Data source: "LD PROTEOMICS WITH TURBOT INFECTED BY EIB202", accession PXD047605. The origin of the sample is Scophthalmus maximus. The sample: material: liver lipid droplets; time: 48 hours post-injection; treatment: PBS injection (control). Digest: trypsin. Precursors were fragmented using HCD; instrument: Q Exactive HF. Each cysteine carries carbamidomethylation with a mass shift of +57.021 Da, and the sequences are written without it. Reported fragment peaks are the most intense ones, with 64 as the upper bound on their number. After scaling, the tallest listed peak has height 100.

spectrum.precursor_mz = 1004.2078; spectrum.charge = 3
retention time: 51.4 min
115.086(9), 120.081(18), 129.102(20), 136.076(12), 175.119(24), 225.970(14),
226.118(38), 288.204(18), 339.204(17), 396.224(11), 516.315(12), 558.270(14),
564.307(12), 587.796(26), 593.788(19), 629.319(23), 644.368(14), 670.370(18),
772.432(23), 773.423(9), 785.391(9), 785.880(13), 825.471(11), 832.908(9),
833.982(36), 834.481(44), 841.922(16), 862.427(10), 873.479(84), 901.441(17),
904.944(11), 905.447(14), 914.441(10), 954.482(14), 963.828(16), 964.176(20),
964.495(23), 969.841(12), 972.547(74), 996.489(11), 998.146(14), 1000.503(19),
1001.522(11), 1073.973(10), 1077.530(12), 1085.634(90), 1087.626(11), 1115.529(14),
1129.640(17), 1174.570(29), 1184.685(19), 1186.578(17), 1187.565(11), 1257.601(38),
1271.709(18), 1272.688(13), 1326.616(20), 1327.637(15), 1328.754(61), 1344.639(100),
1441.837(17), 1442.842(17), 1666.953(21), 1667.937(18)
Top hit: KGTNVESGQVDAASPQLGSVLVTQQEVLR (0.90)
PTMs: none | Precursor mass error: +9.5 ppm | Explained intensity: 69% | Bonds covered: 18 of 28 | Organism: Scophthalmus maximus | Precursor neutral mass: 3009.602 Da
Identified fragments: y1 at 175.119 | int(PQ) at 226.118 | y2 at 288.204 | int(PQL) at 339.204 | int(PQLG) at 396.224 | y4 at 516.315 | b11^2+ at 558.270 | b12^2+ at 593.788 | b6 at 629.319 | y5 at 644.368 | y6 at 772.432 | b16^2+ at 785.391 | y15-17^2+ at 825.471 | b17-18^2+ at 832.908 | y15^2+ at 833.982 | y15^2+ isotope at 834.481 | b17^2+ at 841.922 | y7 at 873.479 | b9 at 901.441 | b19-18^2+ at 904.944 | b19-17^2+ at 905.447 | b20-18^2+ at 954.482 | y8 at 972.547 | b10 at 1000.503 | y9 at 1085.634 | b11 at 1115.529 | y10 at 1184.685 | b12 at 1186.578 | b13 at 1257.601 | b14-18 at 1326.616 | y12 at 1328.754 | b14 at 1344.639 | y13 at 1441.837 | y13 isotope at 1442.842 | y15 at 1666.953